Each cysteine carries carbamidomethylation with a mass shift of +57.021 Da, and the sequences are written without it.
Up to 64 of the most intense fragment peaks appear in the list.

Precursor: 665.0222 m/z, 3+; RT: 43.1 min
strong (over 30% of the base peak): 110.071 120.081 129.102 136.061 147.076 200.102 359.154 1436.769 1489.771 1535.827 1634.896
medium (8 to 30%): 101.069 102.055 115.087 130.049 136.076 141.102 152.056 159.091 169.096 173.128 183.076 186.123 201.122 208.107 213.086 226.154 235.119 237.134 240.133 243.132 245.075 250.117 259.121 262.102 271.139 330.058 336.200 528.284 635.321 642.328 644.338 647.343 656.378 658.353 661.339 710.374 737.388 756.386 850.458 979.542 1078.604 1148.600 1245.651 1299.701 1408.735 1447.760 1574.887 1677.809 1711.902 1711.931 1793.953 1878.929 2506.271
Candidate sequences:
1. AQATGKPAQYIAVHVVPDQ - 0.90
Calculated mass: 1992.0429 Da | Precursor error: +1.0 ppm | Matched intensity: 50% | Bonds covered: 8 of 18 | Organism: Mus musculus | Observed mass: 1992.045 Da | Order not shown by the fragments: A1-Q2, T4-V13
Annotated peaks: immonium H 110.071, y1-NH3 130.049, immonium Y 136.076, internal PA-CO 141.102, y1 147.076, internal PA 169.096, b2-NH3 183.076, internal GK 186.123, b2 200.102, internal PD 213.086, internal KP 226.154, internal VH 237.134, y2-NH3 245.075, y2 262.102, b3 271.139, internal VHV 336.200, y3 359.154, internal PAQYIA 644.338, b14-NH3^2+ 710.374, b13 1299.701, b14 1436.769, b15 1535.827, b16 1634.896, y17 1793.953

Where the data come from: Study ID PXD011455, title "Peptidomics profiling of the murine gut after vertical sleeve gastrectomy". In terms of species, the sample is from Mus musculus. Sample details: extract: 80% acetonitrile supernatant, HLB solid phase extraction, reduced and alkylated peptides. The peptides were not produced by a protease digestion step. For these measurements the instrument was Q Exactive.